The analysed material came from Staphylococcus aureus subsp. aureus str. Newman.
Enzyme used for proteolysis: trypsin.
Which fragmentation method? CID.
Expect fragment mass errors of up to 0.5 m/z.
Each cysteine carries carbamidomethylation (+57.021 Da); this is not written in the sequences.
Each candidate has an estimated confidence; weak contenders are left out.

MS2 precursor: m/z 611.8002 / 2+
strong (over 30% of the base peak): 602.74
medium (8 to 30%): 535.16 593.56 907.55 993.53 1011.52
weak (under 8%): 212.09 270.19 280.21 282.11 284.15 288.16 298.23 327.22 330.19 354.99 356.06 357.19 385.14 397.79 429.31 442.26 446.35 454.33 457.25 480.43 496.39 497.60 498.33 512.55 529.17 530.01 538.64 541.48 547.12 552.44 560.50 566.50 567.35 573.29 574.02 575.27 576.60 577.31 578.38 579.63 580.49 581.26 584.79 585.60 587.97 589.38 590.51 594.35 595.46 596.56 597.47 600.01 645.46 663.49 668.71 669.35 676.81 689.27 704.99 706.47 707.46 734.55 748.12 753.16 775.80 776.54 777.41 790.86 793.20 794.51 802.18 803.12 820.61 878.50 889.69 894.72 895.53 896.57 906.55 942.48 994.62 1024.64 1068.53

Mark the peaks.
y2 +GK(+8) at 212.09, y3 +D at 327.22, y5 +K(+8)D at 578.38, y6 +E at 707.46, y7 +L at 820.61, y8 +S at 907.55, b7 at 896.57, b8 +D at 1011.52, b9^2 +G at 535.16, b3-H2O at 385.14, b7-H2O at 878.50, b8-H2O at 993.53, p-H2O^2 at 602.74

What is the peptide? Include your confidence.
EWSLEK(+8)DDGK(+8) 99%